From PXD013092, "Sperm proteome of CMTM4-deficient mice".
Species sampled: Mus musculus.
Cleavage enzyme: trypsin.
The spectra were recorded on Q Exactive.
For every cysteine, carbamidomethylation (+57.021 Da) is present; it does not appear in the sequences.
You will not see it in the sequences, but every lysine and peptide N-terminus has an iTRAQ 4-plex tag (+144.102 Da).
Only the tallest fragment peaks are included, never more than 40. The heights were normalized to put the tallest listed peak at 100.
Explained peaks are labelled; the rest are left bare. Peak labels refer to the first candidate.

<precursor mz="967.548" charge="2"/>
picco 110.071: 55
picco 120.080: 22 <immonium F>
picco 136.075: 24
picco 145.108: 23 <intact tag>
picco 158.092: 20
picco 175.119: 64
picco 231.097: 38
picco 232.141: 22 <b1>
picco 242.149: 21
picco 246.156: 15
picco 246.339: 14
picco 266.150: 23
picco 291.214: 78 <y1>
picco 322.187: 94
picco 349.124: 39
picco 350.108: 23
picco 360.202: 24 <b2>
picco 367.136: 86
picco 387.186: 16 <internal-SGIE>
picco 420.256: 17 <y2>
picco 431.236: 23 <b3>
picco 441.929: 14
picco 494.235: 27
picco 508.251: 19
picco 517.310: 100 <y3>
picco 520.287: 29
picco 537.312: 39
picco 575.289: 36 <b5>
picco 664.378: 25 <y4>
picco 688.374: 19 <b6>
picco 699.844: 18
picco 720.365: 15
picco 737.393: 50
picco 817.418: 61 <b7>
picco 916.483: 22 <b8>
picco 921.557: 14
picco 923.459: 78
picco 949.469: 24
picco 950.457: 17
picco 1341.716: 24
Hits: {"SQASGIEVIQLFPEK": "high"}
Modifications: only the fixed ones
Chemical formula: C82[13C]6H144N20[15N]2O26
Monoisotopic mass: 1933.0764 Da
Share of listed intensity explained: 36%
Bond coverage: 11 of 14
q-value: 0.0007
From protein: Apoptosis-inducing factor 1, mitochondrial (Aifm1, Q9Z0X1)
Location: 322-336
Organism: Mus musculus